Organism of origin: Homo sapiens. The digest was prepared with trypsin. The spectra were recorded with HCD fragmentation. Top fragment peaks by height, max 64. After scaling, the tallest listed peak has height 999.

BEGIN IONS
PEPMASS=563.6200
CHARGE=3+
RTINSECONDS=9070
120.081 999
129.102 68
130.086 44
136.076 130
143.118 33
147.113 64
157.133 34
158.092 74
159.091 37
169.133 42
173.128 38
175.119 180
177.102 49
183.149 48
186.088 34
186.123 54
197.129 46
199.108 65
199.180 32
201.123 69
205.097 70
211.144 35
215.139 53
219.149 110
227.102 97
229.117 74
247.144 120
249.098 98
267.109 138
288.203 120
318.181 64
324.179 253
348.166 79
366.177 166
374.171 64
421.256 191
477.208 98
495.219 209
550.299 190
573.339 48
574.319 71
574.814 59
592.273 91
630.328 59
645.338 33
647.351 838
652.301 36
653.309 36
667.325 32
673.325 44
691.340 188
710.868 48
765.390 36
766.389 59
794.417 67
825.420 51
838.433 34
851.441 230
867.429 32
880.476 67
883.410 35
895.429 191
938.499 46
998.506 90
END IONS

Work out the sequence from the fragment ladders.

The precursor m/z of 563.6200 at charge 3+ translates to a neutral mass of 1687.838 Da.

y ladder as read from the C-terminus, with water plus a proton (19.018) as the base:
y1 175.119: +156.101 = R
y3 421.256: +246.137 = a gap that may be F + V (this step gives no order)
y4 550.299: +129.043 = possibly E
y5 647.351: +97.052 = P
y6 794.417: +147.066 = F
y7 851.441: +57.024 = G
y8 998.506: +147.065 = F
Gap between the last y ion and the whole peptide (MH+): 690.34 = unidentified residues

b ions in order from the N-terminus, measured from a proton (1.007):
b2 267.109: +266.102 = a gap that may be E + H (this step gives no order)
b3 366.177: +99.068 = V
b4 495.219: +129.042 = E
b5 592.273: +97.054 = P
b6 691.340: +99.067 = V
b8 895.429: +204.089 = a gap that may be F + G (this step gives no order)

Sequence with mass gaps: <gap 266.102>VEPVFGFP<gap 129.043><gap 246.137>R.

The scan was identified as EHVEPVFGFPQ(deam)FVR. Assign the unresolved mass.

266.102 Da is EH, whose residues add up to 266.102.
129.043 Da is Q(deam), whose residues add up to 129.043.
246.137 Da is FV, whose residues add up to 246.137.
Total: 1687.836 Da calculated, 1687.838 Da from the precursor.

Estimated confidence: good, 90%
Fragment assignments: 175.12 is y1+ | 421.26 is y3+ | 550.30 is y4+ | 647.35 is y5+ | 324.18 is y5++ | 794.42 is y6+ | 851.44 is y7+ | 998.51 is y8+ | 267.11 is b2+ | 366.18 is b3+ | 495.22 is b4+ | 592.27 is b5+ | 691.34 is b6+ | 895.43 is b8+ | 158.09 is y1-NH3+ | 630.33 is y5-NH3+ | 249.10 is b2-H2O+ | 348.17 is b3-H2O+ | 477.21 is b4-H2O+ | 673.33 is b6-H2O+ | 867.43 is a8+ | 169.13 is int(PV-CO) | 177.10 is int(FG-CO) | 197.13 is int(PV) | 199.11 is int(EP-CO) | 201.12 is int(VE-CO) | 205.10 is int(FG) | 219.15 is int(VF-CO) | 227.10 is int(EP) | 229.12 is int(VE) | 247.14 is int(VF) | 374.17 is int(FPQ(deam)) | 645.34 is int(PVFGFP) | 120.08 is imm F